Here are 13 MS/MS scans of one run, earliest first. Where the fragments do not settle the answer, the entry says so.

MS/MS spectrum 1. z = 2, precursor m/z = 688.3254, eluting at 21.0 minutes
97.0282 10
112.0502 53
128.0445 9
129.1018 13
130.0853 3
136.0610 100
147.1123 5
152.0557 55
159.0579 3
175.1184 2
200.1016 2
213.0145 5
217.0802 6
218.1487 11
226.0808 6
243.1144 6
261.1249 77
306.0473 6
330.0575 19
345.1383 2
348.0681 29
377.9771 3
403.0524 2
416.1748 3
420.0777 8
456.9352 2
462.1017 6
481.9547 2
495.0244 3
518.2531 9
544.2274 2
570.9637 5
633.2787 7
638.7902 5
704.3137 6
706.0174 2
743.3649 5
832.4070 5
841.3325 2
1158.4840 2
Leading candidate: TDQAQKADGAGDAK, probability 90%
Identified fragments:
129.1018  y1-H2O
130.0853  y1-NH3
147.1123  y1
217.0802  b2
218.1487  y2
345.1383  b3
416.1748  b4
518.2531  y6
544.2274  b5
633.2787  y7
704.3137  y8
743.3649  b7
832.4070  y9
1158.4840  b12

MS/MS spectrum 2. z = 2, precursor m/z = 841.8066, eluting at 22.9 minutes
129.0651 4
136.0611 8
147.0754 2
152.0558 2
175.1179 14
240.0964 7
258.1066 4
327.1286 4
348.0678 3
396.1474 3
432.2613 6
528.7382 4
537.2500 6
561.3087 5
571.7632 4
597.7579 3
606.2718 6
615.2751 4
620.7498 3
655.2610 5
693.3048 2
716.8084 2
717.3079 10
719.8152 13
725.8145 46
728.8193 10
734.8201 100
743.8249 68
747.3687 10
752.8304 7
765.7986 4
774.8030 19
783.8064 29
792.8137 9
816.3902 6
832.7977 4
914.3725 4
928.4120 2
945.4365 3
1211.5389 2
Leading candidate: EQSS(+79.97)QES(+79.97)GEETRR, probability 90% or EQS(+79.97)SQES(+79.97)GEETRR, probability 5%
The doubt is over which residue is modified.
Identified fragments under the best match:
175.1179  y1
240.0964  b2-H2O
258.1066  b2
327.1286  b3-H2O
432.2613  y3
537.2500  y9-H3PO4^2
561.3087  y4
620.7498  y10-H3PO4^2
747.3687  y6
792.8137  parent-H3PO4^2
816.3902  y7-H3PO4
832.7977  parent-H2O^2
914.3725  y7
945.4365  y8-H3PO4

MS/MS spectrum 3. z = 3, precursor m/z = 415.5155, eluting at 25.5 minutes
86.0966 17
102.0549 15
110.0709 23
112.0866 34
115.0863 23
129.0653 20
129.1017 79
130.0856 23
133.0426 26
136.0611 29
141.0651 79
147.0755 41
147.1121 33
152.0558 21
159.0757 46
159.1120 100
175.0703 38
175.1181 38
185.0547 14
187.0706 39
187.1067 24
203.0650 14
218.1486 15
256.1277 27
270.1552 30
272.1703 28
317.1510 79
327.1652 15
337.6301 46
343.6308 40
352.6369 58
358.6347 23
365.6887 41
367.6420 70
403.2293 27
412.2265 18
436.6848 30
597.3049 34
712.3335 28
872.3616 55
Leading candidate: ADSVC(+57.02)DGHAGQK, probability 99%
Identified fragments:
110.0709  Imm-H
129.1017  y1-H2O
130.0856  y1-NH3
133.0426  Imm-C(cam)
147.1121  y1
159.0757  a2
187.0706  b2
403.2293  y4
436.6848  y8^2
597.3049  y6
712.3335  y7
872.3616  y8

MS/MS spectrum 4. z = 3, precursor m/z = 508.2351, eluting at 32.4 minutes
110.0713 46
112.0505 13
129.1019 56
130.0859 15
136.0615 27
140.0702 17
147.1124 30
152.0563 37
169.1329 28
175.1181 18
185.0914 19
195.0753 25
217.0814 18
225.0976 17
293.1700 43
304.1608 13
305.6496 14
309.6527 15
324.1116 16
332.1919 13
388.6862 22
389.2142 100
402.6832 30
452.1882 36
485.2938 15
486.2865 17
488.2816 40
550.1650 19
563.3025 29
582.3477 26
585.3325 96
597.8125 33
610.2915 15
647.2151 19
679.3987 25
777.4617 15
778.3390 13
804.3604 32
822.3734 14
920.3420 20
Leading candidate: ETS(+79.97)PTRGEPVGGQK, probability 98%
Identified fragments:
129.1019  y1-H2O
130.0859  y1-NH3
147.1124  y1
293.1700  y6^2
332.1919  y3
389.2142  y4
488.2816  y5
563.3025  y11^2
585.3325  y6
597.8125  y12-H3PO4^2
920.3420  b8-H2O

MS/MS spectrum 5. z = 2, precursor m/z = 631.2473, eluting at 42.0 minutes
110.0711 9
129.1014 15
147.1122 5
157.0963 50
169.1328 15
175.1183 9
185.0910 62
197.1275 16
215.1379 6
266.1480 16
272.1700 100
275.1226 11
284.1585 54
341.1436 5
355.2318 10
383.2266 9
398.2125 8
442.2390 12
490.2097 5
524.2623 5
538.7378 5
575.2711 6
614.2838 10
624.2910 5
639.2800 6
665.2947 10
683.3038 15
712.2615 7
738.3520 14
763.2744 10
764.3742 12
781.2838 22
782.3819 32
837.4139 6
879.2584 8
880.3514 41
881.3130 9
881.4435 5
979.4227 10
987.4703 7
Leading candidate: SPVVS(+79.97)GDTS(+79.97)PR, probability 95%
Identified fragments:
157.0963  a2
169.1328  internal PV-CO
175.1183  y1
185.0910  b2
197.1275  internal PV
266.1480  b3-H2O
272.1700  y2
284.1585  b3
355.2318  a4
383.2266  b4
442.2390  y4-H3PO4
490.2097  y9-H3PO4^2
538.7378  y10-H3PO4^2
614.2838  y6-H3PO4
624.2910  b7-H3PO4
712.2615  y6
781.2838  y7-H3PO4
879.2584  y7
880.3514  y8-H3PO4
979.4227  y9-H3PO4

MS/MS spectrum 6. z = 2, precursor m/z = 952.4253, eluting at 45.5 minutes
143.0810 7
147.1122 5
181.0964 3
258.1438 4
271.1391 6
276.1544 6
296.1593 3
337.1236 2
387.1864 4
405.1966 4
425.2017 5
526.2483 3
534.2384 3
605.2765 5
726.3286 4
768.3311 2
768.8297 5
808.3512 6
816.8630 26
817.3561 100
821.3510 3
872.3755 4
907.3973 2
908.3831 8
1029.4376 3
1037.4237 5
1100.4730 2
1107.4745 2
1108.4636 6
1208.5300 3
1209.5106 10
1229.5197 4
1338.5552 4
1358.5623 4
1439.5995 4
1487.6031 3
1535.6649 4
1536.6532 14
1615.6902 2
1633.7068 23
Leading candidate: AAQPPTETAESSQAEEEK as its M+1 isotope, probability 90%
Identified fragments:
143.0810  b2
147.1122  y1
258.1438  y2-H2O
271.1391  b3
276.1544  y2
296.1593  internal PPT
387.1864  y3-H2O
405.1966  y3
425.2017  internal PPTE
526.2483  internal PPTET
534.2384  y4
605.2765  y5
768.3311  y14^2
768.8297  y14^2+i
808.3512  y15-NH3^2
816.8630  y15^2
872.3755  y16-NH3^2
907.3973  y8
1107.4745  y10
1208.5300  y11
1535.6649  y14
1615.6902  y15-NH3

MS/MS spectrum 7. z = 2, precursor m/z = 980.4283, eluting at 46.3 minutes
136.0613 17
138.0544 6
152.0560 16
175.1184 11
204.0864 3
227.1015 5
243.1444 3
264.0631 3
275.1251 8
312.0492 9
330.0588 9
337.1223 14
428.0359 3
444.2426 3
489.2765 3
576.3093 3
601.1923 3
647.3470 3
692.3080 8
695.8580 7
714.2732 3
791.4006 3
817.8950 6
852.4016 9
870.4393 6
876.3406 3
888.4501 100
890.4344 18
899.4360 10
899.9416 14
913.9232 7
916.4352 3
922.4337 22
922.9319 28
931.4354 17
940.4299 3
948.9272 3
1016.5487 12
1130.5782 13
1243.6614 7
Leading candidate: ASS(+79.97)EDM(+15.99)LNKPGSASSGVAR, probability 90% or AS(+79.97)SEDM(+15.99)LNKPGSASSGVAR, probability 5%
The doubt is over which residue is modified.
Identified fragments under the best match:
175.1184  y1
243.1444  internal NK
489.2765  y5
576.3093  y6
647.3470  y7
695.8580  y14^2
791.4006  y9
817.8950  y16^2
852.4016  y17-H3PO4^2
870.4393  y10-H2O
888.4501  y10
931.4354  parent-H3PO4^2
1016.5487  y11
1130.5782  y12
1243.6614  y13

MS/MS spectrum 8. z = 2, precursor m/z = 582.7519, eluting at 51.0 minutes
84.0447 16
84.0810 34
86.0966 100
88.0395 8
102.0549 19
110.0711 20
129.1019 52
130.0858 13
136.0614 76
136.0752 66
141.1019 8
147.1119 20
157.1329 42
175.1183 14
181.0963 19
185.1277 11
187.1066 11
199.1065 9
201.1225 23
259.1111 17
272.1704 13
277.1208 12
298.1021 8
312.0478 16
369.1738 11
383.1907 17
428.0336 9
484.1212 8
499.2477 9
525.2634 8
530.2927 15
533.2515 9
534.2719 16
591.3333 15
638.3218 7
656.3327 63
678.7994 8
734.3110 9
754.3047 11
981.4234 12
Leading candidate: (-17.03)-QADIGS(+79.97)PTNAK, probability 90%
Identified fragments:
84.0447  a1
84.0810  Imm-K-NH3
86.0966  Imm-L/I
88.0395  Imm-D
129.1019  y1-H2O
130.0858  y1-NH3
147.1119  y1
201.1225  y2-NH3
298.1021  b3
530.2927  y5
656.3327  y7-H3PO4
754.3047  y7

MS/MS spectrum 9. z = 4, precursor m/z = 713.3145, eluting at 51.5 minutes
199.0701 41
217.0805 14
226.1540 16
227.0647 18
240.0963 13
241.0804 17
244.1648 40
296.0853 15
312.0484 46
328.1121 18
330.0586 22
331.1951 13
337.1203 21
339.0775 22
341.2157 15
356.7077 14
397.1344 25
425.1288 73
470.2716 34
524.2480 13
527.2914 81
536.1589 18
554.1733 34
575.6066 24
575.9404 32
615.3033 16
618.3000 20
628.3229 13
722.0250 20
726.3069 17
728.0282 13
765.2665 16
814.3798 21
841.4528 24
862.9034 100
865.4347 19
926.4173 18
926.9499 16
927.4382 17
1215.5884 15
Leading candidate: EDS(+79.97)EEQTVKPGPEEGTSEEGKGPPTR, probability 65% or EDSEEQT(+79.97)VKPGPEEGTSEEGKGPPTR, probability 20%
The doubt is over which residue is modified.
Identified fragments under the best match:
217.0805  a2
227.0647  b2-H2O
356.7077  y7^2
470.2716  y4
524.2480  y15^3
527.2914  y5
575.6066  y17^3
575.9404  y17^3+i
618.3000  y18^3
814.3798  y16^2
841.4528  y8
862.9034  y17^2
926.9499  y18^2
1215.5884  y12

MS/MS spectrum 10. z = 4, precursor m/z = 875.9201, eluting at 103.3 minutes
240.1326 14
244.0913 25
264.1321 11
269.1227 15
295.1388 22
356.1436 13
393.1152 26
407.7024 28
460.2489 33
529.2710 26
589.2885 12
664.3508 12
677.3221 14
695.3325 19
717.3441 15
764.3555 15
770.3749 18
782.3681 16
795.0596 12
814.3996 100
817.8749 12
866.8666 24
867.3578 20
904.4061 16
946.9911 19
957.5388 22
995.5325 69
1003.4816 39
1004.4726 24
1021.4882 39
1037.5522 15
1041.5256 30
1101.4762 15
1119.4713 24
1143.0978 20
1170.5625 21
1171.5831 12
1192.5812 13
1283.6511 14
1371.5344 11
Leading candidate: EKSPPDQS(+79.97)AVPNT(+79.97)PPSTPVKLEGGLPQEPTSR, probability 50% or EKS(+79.97)PPDQSAVPNT(+79.97)PPSTPVKLEGGLPQEPTSR, probability 40%
The doubt is over which residue is modified.
Identified fragments under the best match:
240.1326  b2-H2O
244.0913  internal DQ
393.1152  internal PNT(+79.97)
407.7024  y7^2
460.2489  y4
589.2885  y5
717.3441  y6
764.3555  b7-H2O
782.3681  b7
814.3996  y7
946.9911  y18^2
995.5325  y19^2
1021.4882  b10-H3PO4
1041.5256  y10
1101.4762  b10-H2O
1119.4713  b10
1170.5625  y11
1283.6511  y12

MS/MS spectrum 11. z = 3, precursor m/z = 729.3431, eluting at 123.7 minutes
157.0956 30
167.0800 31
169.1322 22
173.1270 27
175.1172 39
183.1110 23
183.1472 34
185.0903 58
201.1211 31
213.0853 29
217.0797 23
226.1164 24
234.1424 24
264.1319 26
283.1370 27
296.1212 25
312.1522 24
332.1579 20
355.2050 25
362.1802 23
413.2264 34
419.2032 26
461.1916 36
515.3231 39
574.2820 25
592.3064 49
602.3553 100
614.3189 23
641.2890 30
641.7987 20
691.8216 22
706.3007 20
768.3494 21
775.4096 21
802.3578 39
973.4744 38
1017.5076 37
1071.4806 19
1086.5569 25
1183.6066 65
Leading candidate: VTEFNNVTPLSEEEVAS(+79.97)IK, probability 65% or VTEFNNVTPLS(+79.97)EEEVASIK, probability 25%
The doubt is over which residue is modified.
Identified fragments under the best match:
173.1270  a2
183.1110  b2-H2O
201.1211  b2
312.1522  b3-H2O
592.3064  y11-H3PO4^2
691.8216  y12^2
973.4744  y9-H3PO4
1071.4806  y9
1086.5569  y10-H3PO4
1183.6066  y11-H3PO4

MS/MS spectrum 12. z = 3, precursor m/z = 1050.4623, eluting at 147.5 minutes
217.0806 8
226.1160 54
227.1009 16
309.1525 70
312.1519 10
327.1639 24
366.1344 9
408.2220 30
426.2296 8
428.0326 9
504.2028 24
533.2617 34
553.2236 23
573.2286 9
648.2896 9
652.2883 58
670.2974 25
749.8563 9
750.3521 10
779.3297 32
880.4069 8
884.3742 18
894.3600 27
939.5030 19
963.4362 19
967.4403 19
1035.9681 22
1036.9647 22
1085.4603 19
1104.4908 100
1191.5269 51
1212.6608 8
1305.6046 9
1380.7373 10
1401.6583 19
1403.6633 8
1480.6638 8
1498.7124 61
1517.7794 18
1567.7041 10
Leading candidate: DEPQTVPDVPSFGDS(+79.97)PPLSPIDMDTQER, probability 60% or DEPQTVPDVPS(+79.97)FGDSPPLSPIDMDTQER, probability 30%
The doubt is over which residue is modified.
Identified fragments under the best match:
217.0806  a2
226.1160  internal PQ
227.1009  internal EP
309.1525  internal PQT-H2O
312.1519  internal VPD
327.1639  internal PQT
426.2296  internal PQTV
504.2028  internal PSFGD
533.2617  y4
553.2236  b5-H2O
648.2896  y5
652.2883  b6-H2O
670.2974  b6
749.8563  y13^2
750.3521  y13^2+i
779.3297  y6
894.3600  y7
963.4362  b9-H2O
1035.9681  y19-H3PO4^2
1104.4908  y9
1191.5269  y10
1401.6583  y12
1498.7124  y13

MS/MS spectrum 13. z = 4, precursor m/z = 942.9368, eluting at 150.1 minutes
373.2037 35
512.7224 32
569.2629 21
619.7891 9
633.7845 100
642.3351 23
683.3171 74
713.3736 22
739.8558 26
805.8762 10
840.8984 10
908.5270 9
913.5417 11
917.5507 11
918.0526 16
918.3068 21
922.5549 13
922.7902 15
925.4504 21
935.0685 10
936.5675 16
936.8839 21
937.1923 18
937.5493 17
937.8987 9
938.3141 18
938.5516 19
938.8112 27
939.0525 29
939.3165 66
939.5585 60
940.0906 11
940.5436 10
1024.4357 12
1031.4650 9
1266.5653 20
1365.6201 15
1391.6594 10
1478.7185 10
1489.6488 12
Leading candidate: RPYPHDEELEVLMAAEAQAEPKDGS(+79.97)PDAPATPEK, probability 90%
Identified fragments:
373.2037  y3
512.7224  b8^2
569.2629  b9^2
633.7845  b10^2
642.3351  y6
683.3171  b11^2
713.3736  y7
739.8558  b12^2
840.8984  b14^2
925.4504  y9
1024.4357  b8
1266.5653  b10
1365.6201  b11
1391.6594  y14-H3PO4
1478.7185  b12
1489.6488  y14

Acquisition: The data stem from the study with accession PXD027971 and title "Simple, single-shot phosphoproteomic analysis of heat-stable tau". Species listed for the study: Macaca mulatta and Rattus norvegicus. Enzymatic digestion was performed using trypsin. Instrument for these spectra: Q Exactive.